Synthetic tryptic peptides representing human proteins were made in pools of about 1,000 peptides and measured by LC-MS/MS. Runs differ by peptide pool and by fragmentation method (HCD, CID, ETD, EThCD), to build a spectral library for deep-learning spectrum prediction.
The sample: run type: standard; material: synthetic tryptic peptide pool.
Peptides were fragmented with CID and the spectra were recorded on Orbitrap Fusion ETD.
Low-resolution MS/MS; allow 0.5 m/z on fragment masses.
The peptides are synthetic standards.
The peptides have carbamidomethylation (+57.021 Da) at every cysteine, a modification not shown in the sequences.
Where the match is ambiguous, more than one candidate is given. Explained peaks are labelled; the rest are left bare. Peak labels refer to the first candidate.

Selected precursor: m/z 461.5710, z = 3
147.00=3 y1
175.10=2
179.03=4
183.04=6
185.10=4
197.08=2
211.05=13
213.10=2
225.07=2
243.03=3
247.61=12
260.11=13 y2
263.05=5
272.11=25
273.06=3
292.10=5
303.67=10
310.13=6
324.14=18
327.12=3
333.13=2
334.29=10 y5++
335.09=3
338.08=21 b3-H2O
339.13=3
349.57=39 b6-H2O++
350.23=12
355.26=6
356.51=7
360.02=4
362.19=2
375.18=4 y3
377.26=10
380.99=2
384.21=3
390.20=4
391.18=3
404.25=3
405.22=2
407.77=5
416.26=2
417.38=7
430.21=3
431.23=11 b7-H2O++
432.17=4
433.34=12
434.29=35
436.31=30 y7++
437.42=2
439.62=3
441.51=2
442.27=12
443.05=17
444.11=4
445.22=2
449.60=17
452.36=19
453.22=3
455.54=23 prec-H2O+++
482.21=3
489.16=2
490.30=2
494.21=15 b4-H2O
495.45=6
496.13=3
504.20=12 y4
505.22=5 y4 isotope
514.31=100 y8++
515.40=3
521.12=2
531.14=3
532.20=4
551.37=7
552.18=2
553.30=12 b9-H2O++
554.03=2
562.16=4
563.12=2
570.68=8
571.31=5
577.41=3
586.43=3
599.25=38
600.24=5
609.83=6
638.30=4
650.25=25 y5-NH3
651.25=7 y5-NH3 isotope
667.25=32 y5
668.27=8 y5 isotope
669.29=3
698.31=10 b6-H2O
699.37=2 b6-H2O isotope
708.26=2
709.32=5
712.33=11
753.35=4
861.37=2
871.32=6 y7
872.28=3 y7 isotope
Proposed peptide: ELLRGM(ox)YEDLK (prob. 0.99)
Formula: C60H99N15O20S; Mass error: +0.0 ppm; Explained intensity: 45%; Bond coverage: 7 of 10; Order taken from the database: E1-L3, G5-M6